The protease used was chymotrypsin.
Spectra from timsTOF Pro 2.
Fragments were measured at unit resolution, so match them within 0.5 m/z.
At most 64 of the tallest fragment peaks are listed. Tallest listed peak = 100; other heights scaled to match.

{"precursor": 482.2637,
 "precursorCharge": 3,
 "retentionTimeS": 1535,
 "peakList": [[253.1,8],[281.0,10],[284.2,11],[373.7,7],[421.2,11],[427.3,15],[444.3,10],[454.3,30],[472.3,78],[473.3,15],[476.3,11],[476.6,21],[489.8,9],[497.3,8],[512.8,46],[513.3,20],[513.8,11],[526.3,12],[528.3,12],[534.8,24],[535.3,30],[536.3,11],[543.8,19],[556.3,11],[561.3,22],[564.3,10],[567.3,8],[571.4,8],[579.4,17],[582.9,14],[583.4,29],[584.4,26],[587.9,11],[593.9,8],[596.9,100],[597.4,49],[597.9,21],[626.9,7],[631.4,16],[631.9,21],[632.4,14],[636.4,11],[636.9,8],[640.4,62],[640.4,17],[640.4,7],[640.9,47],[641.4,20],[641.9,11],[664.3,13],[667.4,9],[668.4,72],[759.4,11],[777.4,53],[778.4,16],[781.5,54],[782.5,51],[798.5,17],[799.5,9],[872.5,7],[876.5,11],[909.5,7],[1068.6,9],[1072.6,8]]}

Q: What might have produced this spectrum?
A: RDISPVLKDPASF (confidence 0.99)

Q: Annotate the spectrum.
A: y2 (253.1), y4 (421.2), a4 (444.3), b4-H2O (454.3), b4 (472.3), b4 M+1 (473.3), p-H2O+++ (476.6), b9++ (512.8), b10++ (561.3), b11++ (596.9), b12-H2O++ (631.4), b12++ (640.4), y6 (664.3), b6 (668.4), y7 (777.4), y7 M+1 (778.4), b7 (781.5), y8 (876.5), b8 (909.5)

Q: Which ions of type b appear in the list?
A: b4, b6, b7, b8, b9, b10, b11 and b12.